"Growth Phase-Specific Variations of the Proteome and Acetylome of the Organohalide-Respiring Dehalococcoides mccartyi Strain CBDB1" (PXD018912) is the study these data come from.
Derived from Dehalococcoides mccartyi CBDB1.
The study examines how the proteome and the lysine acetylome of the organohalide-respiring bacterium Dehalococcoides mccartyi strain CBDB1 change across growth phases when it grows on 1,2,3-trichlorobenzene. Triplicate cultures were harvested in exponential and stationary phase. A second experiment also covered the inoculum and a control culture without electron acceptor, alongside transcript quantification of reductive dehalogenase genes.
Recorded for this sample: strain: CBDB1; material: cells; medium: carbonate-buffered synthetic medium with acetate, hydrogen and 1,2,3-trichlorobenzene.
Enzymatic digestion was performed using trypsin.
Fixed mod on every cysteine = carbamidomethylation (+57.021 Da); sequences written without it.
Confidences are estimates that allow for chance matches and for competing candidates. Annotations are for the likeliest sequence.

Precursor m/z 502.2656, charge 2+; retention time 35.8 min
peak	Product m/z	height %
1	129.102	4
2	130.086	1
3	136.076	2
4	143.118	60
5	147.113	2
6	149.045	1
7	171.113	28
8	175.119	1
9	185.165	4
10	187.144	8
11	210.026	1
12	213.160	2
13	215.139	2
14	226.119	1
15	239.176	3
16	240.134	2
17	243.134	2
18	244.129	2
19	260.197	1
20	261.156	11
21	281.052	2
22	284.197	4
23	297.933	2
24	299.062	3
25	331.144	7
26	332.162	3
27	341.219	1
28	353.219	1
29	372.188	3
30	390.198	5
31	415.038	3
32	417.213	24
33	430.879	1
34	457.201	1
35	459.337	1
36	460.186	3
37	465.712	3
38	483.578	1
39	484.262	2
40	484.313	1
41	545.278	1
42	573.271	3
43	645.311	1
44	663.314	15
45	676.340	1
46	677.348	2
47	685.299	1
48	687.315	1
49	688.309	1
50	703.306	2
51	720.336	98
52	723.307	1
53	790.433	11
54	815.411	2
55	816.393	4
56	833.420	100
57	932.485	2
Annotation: y7+ at 833.420, y6+ at 720.336, a2+ at 143.118, b2+ at 171.113, y7++ at 417.213, y5+ at 663.314, y2+ at 261.156, internal IGC at 331.144, y3+ at 390.198, internal VI-CO at 185.165, y1-H2O+ at 129.102, y7-NH3+ at 816.393, b3+ at 284.197, internal GCLE at 460.186, y3-H2O+ at 372.188, y5++ at 332.162, internal LE-CO at 215.139, y1+ at 147.113, internal LE at 243.134, y8+ at 932.485, y6-NH3+ at 703.306, internal VI at 213.160, y2-NH3+ at 244.129, y7-H2O+ at 815.411, y1-NH3+ at 130.086, b4+ at 341.219
Candidate: AVIGCLENK (almost certain, 99%)
Modifications: only the fixed ones
Molecular formula: C42H74N12O14S
Error: -0.2 ppm
Explained intensity: 85%
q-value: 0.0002
Precursor neutral mass: 1002.517 Da
Order not shown by the fragments: C5-L6